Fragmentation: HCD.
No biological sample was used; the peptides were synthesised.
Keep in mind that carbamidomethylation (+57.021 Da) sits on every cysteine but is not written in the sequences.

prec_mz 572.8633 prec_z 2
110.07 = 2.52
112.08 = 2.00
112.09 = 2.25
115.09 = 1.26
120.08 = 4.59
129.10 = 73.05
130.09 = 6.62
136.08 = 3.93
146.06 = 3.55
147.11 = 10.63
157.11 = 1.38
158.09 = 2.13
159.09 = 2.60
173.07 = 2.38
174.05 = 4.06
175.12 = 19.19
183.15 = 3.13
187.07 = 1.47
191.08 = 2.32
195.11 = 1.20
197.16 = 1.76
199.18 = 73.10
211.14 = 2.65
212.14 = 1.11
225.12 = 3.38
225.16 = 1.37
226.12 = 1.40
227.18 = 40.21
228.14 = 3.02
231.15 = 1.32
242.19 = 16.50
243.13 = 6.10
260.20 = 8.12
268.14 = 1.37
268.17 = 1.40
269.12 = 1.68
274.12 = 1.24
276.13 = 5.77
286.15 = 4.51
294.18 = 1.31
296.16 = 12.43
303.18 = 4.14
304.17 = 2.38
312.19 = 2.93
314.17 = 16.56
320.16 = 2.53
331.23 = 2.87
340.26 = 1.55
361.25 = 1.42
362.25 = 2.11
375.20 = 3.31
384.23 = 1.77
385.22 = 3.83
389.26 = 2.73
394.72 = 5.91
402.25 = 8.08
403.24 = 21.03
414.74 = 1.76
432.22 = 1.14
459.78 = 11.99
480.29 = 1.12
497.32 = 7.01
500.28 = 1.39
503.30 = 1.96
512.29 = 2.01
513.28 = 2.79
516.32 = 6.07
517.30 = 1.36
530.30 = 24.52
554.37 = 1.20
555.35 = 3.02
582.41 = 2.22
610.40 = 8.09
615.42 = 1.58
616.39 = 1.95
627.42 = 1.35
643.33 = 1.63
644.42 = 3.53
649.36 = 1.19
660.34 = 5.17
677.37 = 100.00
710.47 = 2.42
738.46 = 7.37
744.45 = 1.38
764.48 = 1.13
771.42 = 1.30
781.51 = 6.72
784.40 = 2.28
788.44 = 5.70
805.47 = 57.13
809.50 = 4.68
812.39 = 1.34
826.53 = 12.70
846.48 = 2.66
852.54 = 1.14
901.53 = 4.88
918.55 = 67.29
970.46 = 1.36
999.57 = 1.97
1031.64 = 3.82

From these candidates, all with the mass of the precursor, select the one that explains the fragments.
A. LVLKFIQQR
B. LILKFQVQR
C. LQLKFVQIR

Which one? B, LILKFQVQR. Count the b and y ions that match: 4 for A, 14 for B and 3 for C.

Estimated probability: 99%
What each peak is: 112.09 is imm. R-NH3, 120.08 is imm. F, 157.11 is y1-H2O, 158.09 is y1-NH3, 175.12 is y1, 199.18 is a2, 227.18 is b2, 228.14 is QV internal, 242.19 is LK internal, 276.13 is FQ internal, 286.15 is y2-NH3, 303.18 is y2, 340.26 is b3, 375.20 is FQV internal, 384.23 is y3-H2O, 385.22 is y3-NH3, 389.26 is LKF internal, 394.72 is y6-NH3(2+), 402.25 is y3, 403.24 is y6(2+), 459.78 is y7(2+), 503.30 is KFQV internal, 512.29 is y4-H2O, 513.28 is y4-NH3, 516.32 is y8(2+), 530.30 is y4, 615.42 is b5, 660.34 is y5-NH3, 677.37 is y5, 788.44 is y6-NH3, 805.47 is y6, 901.53 is y7-NH3, 918.55 is y7, 1031.64 is y8